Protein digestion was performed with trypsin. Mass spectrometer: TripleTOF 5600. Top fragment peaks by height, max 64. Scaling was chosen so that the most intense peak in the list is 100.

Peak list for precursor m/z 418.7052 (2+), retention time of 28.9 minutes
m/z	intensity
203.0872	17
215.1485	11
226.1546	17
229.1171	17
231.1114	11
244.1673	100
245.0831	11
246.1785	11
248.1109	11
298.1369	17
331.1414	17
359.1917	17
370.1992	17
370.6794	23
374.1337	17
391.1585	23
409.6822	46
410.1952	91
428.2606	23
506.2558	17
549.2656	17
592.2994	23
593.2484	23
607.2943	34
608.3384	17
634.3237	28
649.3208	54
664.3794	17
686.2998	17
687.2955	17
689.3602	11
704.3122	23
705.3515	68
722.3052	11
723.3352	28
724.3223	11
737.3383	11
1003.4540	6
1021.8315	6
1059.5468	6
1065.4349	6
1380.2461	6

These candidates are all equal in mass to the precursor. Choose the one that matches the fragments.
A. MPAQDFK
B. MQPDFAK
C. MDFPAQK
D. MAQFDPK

It is D, MAQFDPK.

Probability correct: 90%
Fragment matches: 203.09 [b2]; 226.15 [y2-H2O]; 244.17 [y2]; 331.14 [b3]; 359.19 [y3]; 410.20 [precursor-NH3++]; 506.26 [y4]; 593.25 [b5]; 634.32 [y5]; 705.35 [y6]